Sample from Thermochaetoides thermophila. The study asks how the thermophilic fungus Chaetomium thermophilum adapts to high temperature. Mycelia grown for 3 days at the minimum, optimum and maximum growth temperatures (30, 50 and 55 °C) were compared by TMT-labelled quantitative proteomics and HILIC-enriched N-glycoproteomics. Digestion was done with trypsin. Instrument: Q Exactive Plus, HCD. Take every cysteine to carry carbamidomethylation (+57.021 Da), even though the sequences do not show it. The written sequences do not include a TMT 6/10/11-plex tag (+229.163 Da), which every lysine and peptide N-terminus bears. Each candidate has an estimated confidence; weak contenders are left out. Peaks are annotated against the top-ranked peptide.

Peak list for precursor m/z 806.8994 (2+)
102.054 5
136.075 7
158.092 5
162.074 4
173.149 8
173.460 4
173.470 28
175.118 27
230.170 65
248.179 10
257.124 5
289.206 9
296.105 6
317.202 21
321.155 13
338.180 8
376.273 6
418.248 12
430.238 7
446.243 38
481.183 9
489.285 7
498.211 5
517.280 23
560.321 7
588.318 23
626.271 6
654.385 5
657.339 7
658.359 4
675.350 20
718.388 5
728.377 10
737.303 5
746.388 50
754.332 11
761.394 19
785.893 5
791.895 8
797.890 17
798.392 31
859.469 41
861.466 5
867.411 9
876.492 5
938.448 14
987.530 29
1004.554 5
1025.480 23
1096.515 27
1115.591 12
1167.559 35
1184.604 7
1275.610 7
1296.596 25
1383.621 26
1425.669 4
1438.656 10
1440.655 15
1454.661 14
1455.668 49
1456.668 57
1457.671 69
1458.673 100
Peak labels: y1 +R (175.12); y2 +Y (338.18); y3 +C (498.21); y4 +Q (626.27); y5 +Q (754.33); y6 +L (867.41); y7 +A (938.45); y8 +S (1025.48); y9 +A (1096.52); y10 +A (1167.56); y11 +E (1296.60); b1 +S (317.20); b2 +E (446.24); b3 +A (517.28); b4 +A (588.32); b5 +S (675.35); b6 +A (746.39); b7 +L (859.47); b8 +Q (987.53); b9 +Q (1115.59); b10 +C (1275.61); y1-NH3 (158.09); y2-NH3 (321.16); y3-NH3 (481.18); y5-NH3 (737.30); b5-H2O (657.34); b6-H2O (728.38); a1 (289.21); a2 (418.25); a3 (489.29); a4 (560.32); a6 (718.39); precursor-H2O++ (797.89); precursor-NH3++ (798.39); internal QQ (257.12); imm(E) (102.05); imm(Y) (136.08); cleaved tag (230.17)
Plausible peptides:
1. SEAASALQQCYR (confidence 99%)
Mods: only the fixed ones | Molecular formula: C64[13C]4H110N19[15N]O23S | Monoisotopic mass: 1611.7878 Da | Precursor mass error: -2.2 ppm | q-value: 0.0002 | Protein match: Putative phenylalanine protein (CTHT_0020200, G0S396) | Location: 606-617 | Neutral mass: 1611.784 Da | Order taken from the database: none